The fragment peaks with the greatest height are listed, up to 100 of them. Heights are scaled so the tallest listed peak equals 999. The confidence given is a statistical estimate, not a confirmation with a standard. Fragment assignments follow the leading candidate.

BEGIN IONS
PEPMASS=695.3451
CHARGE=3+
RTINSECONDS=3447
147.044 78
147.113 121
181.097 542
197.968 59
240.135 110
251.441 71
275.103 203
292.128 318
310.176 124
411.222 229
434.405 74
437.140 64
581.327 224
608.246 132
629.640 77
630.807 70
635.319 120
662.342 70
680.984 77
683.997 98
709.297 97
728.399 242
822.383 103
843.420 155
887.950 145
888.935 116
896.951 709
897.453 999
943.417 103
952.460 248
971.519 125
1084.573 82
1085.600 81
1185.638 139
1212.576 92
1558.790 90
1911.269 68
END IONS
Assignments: y1 +K = 147.113, y2 +Y = 310.176, y3 +T = 411.222, y5 +GI = 581.327, y7 +FD = 843.420, y8 +K = 971.519, y10 +TI = 1185.638, y17++ = 896.951, b2 +YQ = 292.128, y17-H2O++ = 887.950, y18-NH3++ = 952.460, b2-NH3 = 275.103, y17++ M+1 = 897.453
Best hit: YQGGNNAGHTIKFDGITYK [90%]
Calculated mass: 2083.0123 Da | Precursor error: +0.6 ppm | Explained intensity: 58% | Backbone bonds with an ion: 8 of 18 | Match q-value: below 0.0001 | Protein: Adenylosuccinate synthetase (purA, A0ABM5M3I2) | Residues: 33-51

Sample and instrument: The analysed material came from Bacillus atrophaeus ATCC 9372. Sample conditions: strain: ATCC 9372; material: spores; extract: SDS-PAGE single band, trypsin digest. Cleavage enzyme: trypsin. Spectra from Q Exactive HF.